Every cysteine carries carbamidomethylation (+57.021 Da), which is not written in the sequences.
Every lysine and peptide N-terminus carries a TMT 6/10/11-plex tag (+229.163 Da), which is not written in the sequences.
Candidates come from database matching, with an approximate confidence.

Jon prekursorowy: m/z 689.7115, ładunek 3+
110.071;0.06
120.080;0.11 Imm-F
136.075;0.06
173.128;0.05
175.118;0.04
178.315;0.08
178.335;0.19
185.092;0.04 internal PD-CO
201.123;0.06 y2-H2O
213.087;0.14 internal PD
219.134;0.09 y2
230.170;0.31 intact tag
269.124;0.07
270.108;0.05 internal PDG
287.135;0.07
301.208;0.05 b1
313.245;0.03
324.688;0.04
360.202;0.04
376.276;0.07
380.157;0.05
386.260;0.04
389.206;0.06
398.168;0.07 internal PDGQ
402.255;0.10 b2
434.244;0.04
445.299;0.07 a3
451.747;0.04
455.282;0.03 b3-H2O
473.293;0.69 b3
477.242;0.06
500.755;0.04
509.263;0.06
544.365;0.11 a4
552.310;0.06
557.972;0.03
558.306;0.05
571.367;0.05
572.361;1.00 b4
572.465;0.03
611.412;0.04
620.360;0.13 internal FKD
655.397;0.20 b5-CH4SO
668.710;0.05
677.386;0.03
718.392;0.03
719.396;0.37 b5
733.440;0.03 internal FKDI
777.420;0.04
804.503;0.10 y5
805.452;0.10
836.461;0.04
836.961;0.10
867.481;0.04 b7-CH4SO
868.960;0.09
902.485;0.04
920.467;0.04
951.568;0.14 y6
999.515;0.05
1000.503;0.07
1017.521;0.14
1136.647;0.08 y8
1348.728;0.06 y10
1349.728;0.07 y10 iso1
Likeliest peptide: ATAVM[Oxidation]PDGQFKDISL - 99%
Mods: oxidation on M5 | Formula: C86[13C]8H153N19[15N]2O28S | Calculated monoisotopic mass: 2066.1124 Da | Precursor error: +0.1 ppm | Matched intensity: 65% | Backbone bonds with an ion: 9 of 14 | Species: Homo sapiens | Neutral mass: 2066.113 Da | Specificity: one end was not made by the enzyme

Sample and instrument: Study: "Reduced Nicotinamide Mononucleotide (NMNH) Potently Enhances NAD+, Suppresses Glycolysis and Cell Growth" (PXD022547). Species sampled: Homo sapiens. Conditions of this sample: material: cultured cells. Digestion enzyme: trypsin. The mass spectrometer used was Orbitrap Fusion Lumos, with HCD as the fragmentation method.